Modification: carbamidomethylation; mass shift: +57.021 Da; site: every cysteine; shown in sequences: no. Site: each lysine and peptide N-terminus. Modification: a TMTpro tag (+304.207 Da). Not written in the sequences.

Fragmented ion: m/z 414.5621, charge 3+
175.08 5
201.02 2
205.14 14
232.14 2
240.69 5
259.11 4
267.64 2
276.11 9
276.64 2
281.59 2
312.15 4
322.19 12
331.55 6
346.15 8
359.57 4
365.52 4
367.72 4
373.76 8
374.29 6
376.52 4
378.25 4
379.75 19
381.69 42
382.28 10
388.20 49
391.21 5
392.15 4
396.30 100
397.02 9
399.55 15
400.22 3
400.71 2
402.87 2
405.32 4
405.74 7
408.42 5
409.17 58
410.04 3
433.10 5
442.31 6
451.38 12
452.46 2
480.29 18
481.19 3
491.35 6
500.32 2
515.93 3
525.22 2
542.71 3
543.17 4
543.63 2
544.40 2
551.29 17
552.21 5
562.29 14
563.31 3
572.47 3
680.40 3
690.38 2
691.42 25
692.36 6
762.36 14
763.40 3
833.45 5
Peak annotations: 175.08 is y1 | 312.15 is y2 | 409.17 is y3 | 205.14 is y3++ | 480.29 is y4 | 240.69 is y4++ | 551.29 is y5 | 276.11 is y5++ | 680.40 is y6 | 491.35 is b1 | 562.29 is b2 | 691.42 is b3 | 762.36 is b4 | 381.69 is b4++ | 833.45 is b5 | 391.21 is y3-H2O | 410.04 is y3 M+1 | 481.19 is y4 M+1 | 552.21 is y5 M+1 | 563.31 is b2 M+1 | 692.36 is b3 M+1 | 763.40 is b4 M+1
Candidates, best first:
- WAEAAPHR (99%)
Elemental formula: C50[13C]7H85N15[15N]2O14
Calculated mass: 1240.6637 Da
Precursor error: +0.6 ppm
Bonds covered: 7 of 7
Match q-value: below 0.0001
Protein: Carrier domain-containing protein (KY5_2298c, A0A291Q723)
Location: 1423-1430
Organism: Streptomyces formicae
Observed mass: 1240.664 Da
Stretches of unproven order: none

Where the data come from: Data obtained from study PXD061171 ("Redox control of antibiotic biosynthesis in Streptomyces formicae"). Sample: Streptomyces formicae. The sample: material: whole-cell biomass; medium: SFM agar; time: 5 days growth. Digestion was done with trypsin. The spectra come from Orbitrap Eclipse, and fragmentation was by CID. Fragments were measured at unit resolution, so match them within 0.5 m/z.